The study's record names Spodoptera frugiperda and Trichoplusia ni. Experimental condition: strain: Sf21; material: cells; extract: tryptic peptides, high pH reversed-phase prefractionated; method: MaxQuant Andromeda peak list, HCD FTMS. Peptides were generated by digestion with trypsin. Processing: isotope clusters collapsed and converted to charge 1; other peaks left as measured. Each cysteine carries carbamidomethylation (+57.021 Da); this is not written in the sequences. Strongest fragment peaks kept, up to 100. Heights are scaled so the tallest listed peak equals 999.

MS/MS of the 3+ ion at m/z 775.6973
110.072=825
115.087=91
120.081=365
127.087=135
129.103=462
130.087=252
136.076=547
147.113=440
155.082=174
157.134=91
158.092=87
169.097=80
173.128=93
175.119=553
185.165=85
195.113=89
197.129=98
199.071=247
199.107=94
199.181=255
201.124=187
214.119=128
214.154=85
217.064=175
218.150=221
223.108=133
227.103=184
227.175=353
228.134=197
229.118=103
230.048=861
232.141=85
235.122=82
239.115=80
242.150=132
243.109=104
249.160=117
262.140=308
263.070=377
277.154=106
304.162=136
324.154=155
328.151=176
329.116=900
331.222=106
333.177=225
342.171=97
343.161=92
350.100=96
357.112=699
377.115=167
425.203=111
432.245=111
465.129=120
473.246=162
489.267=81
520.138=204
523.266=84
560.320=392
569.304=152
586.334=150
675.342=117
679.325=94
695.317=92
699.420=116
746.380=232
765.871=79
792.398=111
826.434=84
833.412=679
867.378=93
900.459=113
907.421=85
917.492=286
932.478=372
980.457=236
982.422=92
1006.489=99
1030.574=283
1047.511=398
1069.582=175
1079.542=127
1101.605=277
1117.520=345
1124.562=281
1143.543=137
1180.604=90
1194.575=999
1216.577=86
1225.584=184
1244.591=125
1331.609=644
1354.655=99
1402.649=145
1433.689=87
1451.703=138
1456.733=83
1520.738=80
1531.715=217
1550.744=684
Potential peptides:
* M(+15.99)DSDVQIYLTHQEM(+15.99)LNLDK (confidence 0.99)
Monoisotopic mass: 2324.0664 Da; Explained intensity: 20%
Labelled peaks:
- immonium H, 110.072
- immonium Y, 136.076
- y1-H2O, 129.103
- y1, 147.113
- b2, 263.070
- y2, 262.140
- y1-NH3, 130.087
- b2-CH4SO, 199.071
- y9, 1143.543
- y9-CH4SO, 1079.542
- y10, 1244.591
- b4, 465.129
- y8, 1006.489
- b3, 350.100
- y4, 489.267
- y12, 1520.738